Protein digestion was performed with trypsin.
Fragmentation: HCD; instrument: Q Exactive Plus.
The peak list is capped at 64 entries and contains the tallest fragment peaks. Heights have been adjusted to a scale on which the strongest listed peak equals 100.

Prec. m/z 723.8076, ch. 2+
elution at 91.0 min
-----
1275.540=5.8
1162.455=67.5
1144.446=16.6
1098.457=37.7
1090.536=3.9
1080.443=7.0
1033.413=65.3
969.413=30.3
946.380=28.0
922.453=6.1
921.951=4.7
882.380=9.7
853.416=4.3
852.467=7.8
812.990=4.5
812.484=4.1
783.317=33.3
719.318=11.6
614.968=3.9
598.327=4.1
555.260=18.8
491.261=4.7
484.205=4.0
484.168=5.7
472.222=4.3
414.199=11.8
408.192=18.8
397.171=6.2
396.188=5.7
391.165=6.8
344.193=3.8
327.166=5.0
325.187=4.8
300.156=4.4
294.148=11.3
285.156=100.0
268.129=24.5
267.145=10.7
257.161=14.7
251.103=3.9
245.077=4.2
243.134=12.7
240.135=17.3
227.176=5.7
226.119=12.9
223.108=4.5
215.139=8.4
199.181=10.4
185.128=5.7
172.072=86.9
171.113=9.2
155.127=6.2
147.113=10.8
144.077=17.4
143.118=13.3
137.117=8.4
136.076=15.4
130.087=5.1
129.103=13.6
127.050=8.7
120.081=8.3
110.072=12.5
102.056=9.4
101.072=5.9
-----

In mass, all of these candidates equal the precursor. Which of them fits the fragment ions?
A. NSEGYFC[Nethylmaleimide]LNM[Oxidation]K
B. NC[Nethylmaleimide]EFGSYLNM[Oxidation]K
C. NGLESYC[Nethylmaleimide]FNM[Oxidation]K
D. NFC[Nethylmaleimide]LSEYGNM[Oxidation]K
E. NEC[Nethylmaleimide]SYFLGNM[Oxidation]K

C. b and y ion matches: 3 for A, 3 for B, 12 for C, 3 for D and 3 for E.

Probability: 99%
Interpreted peaks: y1 = 147.11, y2 = 294.15, y3 = 408.19, y4 = 555.26, y5 = 783.32, y6 = 946.38, y7 = 1033.41, y8 = 1162.46, y9 = 1275.54, b2 = 172.07, b3 = 285.16, b4 = 414.20, y1-H2O = 129.10, y1-NH3 = 130.09, y3-CH4SO = 344.19, y3-NH3 = 391.17, y4-CH4SO = 491.26, y5-CH4SO = 719.32, y6-CH4SO = 882.38, y7-CH4SO = 969.41, y8-CH4SO = 1098.46, y8-H2O = 1144.45, b3-H2O = 267.15, b3-NH3 = 268.13, b4-H2O = 396.19, b4-NH3 = 397.17, b5-NH3 = 484.21, a2 = 144.08, a3 = 257.16, int GL-CO = 143.12, int GL = 171.11, int LE-CO = 215.14, int SY-CO = 223.11, int LE = 243.13, int SY = 251.10, int GLE = 300.16, E immonium = 102.06, F immonium = 120.08, Y immonium = 136.08